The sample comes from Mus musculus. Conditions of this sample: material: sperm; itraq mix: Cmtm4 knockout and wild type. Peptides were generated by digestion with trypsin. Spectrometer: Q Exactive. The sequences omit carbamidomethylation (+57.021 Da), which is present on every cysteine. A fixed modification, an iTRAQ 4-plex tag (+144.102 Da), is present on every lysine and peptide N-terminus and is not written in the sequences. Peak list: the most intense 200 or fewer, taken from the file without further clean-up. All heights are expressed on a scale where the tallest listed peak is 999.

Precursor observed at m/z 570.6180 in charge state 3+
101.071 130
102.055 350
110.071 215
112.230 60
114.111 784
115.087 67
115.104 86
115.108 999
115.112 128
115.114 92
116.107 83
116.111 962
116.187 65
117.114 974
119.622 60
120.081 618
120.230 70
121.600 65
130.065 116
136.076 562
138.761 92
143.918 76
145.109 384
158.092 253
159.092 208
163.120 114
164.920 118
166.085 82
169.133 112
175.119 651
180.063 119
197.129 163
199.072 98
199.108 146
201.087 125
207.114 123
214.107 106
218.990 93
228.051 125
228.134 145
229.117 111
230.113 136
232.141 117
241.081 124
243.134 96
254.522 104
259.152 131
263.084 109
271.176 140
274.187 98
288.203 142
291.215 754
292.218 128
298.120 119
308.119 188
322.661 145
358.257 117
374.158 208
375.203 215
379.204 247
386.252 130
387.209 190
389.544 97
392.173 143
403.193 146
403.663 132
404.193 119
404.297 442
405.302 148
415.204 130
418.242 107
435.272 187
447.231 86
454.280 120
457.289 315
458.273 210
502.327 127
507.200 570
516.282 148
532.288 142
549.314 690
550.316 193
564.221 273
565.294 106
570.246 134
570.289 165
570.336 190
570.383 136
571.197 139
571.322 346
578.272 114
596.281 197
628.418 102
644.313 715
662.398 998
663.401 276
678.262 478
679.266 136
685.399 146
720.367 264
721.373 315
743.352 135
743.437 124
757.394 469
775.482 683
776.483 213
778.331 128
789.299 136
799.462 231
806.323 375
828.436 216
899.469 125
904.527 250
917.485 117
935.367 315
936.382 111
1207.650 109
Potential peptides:
  SCDGNQELLNFLR (prob. 0.99)
Matched intensity: 51%
Bonds covered: 12 of 12
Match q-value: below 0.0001
Protein match: Tyrosine-protein kinase BAZ1B (Baz1b, Q9Z277)
Residues: 1044-1056
Precursor neutral mass: 1708.832 Da
What each peak is:
  175.119 y1+ +R
  288.203 y2+ +L
  435.272 y3+ +F
  549.314 y4+ +N
  662.398 y5+ +L
  775.482 y6+ +L
  904.527 y7+ +E
  232.141 b1+ +S
  392.173 b2+ +C
  507.200 b3+ +D
  564.221 b4+ +G
  678.262 b5+ +N
  806.323 b6+ +Q
  935.367 b7+ +E
  158.092 y1-NH3+
  271.176 y2-NH3+
  418.242 y3-NH3+
  532.288 y4-NH3+
  374.158 b2-H2O+
  789.299 b6-NH3+
  778.331 a6+
  375.203 internal LNF
  101.071 imm(Q)
  102.055 imm(E)
  120.081 imm(F)
  145.109 whole tag
  114.111 reporter ion
  115.104 reporter ion
  115.108 reporter ion
  115.112 reporter ion
  115.114 reporter ion
  116.107 reporter ion
  116.111 reporter ion
  117.114 reporter ion
  550.316 y4+ isotope
  663.401 y5+ isotope
  679.266 b5+ isotope
  776.483 y6+ isotope